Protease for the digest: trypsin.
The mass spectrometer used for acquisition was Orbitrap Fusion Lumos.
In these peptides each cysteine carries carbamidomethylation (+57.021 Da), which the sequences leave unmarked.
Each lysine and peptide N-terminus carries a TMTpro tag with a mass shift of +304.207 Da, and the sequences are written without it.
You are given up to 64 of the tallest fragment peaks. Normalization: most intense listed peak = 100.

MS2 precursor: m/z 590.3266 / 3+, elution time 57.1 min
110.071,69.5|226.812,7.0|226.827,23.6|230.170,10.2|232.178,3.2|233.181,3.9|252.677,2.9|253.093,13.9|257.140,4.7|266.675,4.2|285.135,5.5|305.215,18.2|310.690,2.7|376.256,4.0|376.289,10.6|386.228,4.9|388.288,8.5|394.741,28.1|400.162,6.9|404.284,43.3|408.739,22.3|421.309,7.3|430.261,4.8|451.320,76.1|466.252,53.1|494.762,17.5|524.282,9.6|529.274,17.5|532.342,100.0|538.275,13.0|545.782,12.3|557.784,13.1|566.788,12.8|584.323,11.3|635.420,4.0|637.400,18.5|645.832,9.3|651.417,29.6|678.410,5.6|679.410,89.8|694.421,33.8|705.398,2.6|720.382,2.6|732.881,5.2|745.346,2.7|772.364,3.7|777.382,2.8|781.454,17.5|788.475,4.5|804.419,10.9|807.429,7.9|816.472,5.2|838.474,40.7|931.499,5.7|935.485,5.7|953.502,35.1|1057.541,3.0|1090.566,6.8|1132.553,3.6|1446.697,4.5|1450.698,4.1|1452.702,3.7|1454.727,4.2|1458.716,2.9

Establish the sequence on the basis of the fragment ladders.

The precursor m/z of 590.3266 at charge 3+ translates to a neutral mass of 1767.958 Da.

y series read C-terminus first; origin at water plus a proton (19.018):
y1 451.320: +432.302 = K(+304.21)
y2 637.400: +186.080 = W
y3 694.421: +57.021 = G
y4 781.454: +87.033 = S
y5 838.474: +57.020 = G
y6 953.502: +115.028 = D
y7 1090.566: +137.064 = H
End of the y ladder to MH+: 678.40 = a stretch of undetermined residues

b series from the N-terminal end, starting value H+ (1.007):
b1 404.284: +403.277 = V with the terminal +304.21
b2 532.342: +128.058 = Q
b3 679.410: +147.068 = F
b4 816.472: +137.062 = H
b5 931.499: +115.027 = D

The spectrum matches VQFHDGSGWK, whose calculated mass is 1767.955 Da.

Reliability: very high, 99%
Labelled peaks: 451.320 y1 +K, 637.400 y2 +W, 694.421 y3 +G, 781.454 y4 +S, 838.474 y5 +G, 953.502 y6 +D, 1090.566 y7 +H, 545.782 y7²⁺, 404.284 b1 +V, 532.342 b2 +Q, 679.410 b3 +F, 816.472 b4 +H, 408.739 b4²⁺, 931.499 b5 +D, 466.252 b5²⁺, 494.762 b6²⁺ +G, 538.275 b7²⁺ +S, 566.788 b8²⁺ +G, 310.690 y2-NH3²⁺, 935.485 y6-H2O, 1057.541 b7-H2O, 529.274 b7-H2O²⁺, 557.784 b8-H2O²⁺, 376.289 a1, 651.417 a3, 788.475 a4, 584.323 parent-H2O³⁺, 253.093 int HD, 257.140 int FH-CO, 285.135 int FH, 400.162 int FHD, 110.071 imm. H, 305.215 whole tag